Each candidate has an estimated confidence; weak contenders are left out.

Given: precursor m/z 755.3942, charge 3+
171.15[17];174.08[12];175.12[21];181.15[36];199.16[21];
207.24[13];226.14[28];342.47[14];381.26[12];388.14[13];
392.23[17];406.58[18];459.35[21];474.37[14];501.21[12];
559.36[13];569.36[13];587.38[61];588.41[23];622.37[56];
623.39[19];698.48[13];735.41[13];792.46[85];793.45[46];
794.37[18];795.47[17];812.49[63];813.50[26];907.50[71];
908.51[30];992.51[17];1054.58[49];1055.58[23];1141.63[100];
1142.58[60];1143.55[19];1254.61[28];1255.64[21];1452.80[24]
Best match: NSSKGLPQPTISFDGIYANVR [near certain, 99%]
Theoretical neutral mass: 2263.1597 Da
Precursor mass error: +0.5 ppm
Cleavages seen: 13 of 20
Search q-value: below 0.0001
Neutral mass: 2263.161 Da
Ions assigned:
171.15[17] (unassigned);174.08[12] (a2);175.12[21] (y1);181.15[36] (unassigned);199.16[21] (unassigned);
207.24[13] (unassigned);226.14[28] (unassigned);342.47[14] (unassigned);381.26[12] (unassigned);388.14[13] (y3);
392.23[17] (unassigned);406.58[18] (unassigned);459.35[21] (y4);474.37[14] (b5);501.21[12] (unassigned);
559.36[13] (a6);569.36[13] (b6-H2O);587.38[61] (b6);588.41[23] (b6 isotope);622.37[56] (y5);
623.39[19] (y5 isotope);698.48[13] (unassigned);735.41[13] (y6);792.46[85] (y7);793.45[46] (y7 isotope);
794.37[18] (unassigned);795.47[17] (unassigned);812.49[63] (b8);813.50[26] (b8 isotope);907.50[71] (y8);
908.51[30] (y8 isotope);992.51[17] (b10-H2O);1054.58[49] (y9);1055.58[23] (y9 isotope);1141.63[100] (y10);
1142.58[60] (y10 isotope);1143.55[19] (unassigned);1254.61[28] (y11);1255.64[21] (y11 isotope);1452.80[24] (y13)

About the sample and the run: Organism: Mus musculus. Protease for the digest: trypsin. Fragments were measured at unit resolution, so match them within 0.5 m/z.